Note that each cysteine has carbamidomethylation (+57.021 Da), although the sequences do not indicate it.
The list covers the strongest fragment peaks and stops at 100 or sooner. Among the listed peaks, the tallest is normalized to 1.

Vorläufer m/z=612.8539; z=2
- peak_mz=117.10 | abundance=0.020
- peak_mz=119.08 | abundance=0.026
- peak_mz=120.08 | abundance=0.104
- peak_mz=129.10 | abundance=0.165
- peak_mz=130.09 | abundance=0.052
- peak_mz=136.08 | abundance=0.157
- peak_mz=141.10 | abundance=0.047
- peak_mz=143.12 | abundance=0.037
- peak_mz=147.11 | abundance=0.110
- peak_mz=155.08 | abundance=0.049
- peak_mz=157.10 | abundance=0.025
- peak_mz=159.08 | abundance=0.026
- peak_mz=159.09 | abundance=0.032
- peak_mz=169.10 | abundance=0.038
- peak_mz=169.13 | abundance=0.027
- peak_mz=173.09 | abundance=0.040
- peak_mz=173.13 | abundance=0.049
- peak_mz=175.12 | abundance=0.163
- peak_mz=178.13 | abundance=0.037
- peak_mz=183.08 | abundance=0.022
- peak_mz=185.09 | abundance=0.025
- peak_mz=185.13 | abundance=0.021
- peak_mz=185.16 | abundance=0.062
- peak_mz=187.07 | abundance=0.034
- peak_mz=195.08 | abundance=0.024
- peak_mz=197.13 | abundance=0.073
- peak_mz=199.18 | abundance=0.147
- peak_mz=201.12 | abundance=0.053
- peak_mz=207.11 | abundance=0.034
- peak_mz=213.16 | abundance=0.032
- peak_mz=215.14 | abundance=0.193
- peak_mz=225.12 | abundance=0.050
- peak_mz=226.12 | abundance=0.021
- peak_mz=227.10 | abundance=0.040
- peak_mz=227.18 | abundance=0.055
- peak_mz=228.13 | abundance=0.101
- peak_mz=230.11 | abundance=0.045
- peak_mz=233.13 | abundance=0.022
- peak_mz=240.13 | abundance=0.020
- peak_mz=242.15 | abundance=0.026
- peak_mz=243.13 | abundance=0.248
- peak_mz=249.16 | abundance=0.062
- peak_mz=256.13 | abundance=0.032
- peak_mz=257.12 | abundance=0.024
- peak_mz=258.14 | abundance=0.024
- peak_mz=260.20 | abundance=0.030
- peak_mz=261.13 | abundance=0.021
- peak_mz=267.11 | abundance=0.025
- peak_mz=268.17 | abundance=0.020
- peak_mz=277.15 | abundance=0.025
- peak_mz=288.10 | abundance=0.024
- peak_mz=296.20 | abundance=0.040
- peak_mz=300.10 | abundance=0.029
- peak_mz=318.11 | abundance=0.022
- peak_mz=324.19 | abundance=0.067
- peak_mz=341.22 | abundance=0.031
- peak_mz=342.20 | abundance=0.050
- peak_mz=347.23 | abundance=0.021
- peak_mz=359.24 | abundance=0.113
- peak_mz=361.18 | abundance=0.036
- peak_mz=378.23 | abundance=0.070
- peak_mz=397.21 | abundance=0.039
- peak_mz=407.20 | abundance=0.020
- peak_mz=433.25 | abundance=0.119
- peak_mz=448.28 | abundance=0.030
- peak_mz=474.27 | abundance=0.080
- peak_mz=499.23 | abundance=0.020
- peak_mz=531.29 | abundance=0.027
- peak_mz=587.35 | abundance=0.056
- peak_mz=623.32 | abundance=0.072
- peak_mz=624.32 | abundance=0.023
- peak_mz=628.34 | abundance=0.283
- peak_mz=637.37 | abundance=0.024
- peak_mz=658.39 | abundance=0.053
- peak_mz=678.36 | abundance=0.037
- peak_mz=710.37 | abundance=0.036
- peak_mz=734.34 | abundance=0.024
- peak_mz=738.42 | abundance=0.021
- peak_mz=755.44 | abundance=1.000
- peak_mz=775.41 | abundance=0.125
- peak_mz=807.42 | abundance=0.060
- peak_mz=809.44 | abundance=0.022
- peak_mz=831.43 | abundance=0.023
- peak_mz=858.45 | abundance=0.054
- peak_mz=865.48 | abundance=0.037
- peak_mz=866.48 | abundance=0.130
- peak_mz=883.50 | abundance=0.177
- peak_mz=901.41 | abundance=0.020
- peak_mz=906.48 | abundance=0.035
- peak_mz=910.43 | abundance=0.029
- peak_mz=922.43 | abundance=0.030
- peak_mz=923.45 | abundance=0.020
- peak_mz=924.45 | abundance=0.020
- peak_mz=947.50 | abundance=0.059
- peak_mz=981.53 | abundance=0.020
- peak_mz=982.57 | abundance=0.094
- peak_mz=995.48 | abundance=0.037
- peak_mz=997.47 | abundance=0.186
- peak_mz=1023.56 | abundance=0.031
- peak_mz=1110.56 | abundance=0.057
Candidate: Q[Deamidated]LVQPAIDLAR, high
Modified residues: deamidation on Q1
Chemical formula: C54H93N15O17
Precursor mass error: +4.8 ppm
Backbone bonds with an ion: 8 of 10
Measured neutral mass: 1223.693 Da
Annotated peaks: 755.44 [y7], 243.13 [b2], 215.14 [a2], 883.50 [y8], 175.12 [y1], 866.48 [b8], 433.25 [y8-H2O^2], 359.24 [y3], 228.13 [internal-VQ], 982.57 [y9], 474.27 [y4], 378.23 [y7^2], 324.19 [b3-H2O], 185.16 [internal-LV-CO], 587.35 [y5], 658.39 [y6], 225.12 [b2-H2O], 342.20 [b3], 141.10 [internal-PA-CO], 397.21 [internal-PAID], 169.10 [internal-PA], 865.48 [y8-H2O], 213.16 [internal-LV], 341.22 [internal-LVQ], 226.12 [internal-QP], 738.42 [y7-NH3], 185.13 [internal-AI]

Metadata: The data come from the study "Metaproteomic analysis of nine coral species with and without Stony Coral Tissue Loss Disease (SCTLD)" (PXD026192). Coral skeleton with tissue was lysed in 5% SDS by brushing and tip sonication, then reduced (DTT), alkylated (CAA) and trypsin-digested on micro S-traps; label-free bottom-up LC-MS/MS on an Orbitrap Fusion Lumos. Conditions of this sample: organism: Colpophyllia natans; material: coral nubbin (tissue with skeleton). Enzyme used for proteolysis: trypsin. Spectrometer: Orbitrap Fusion Lumos.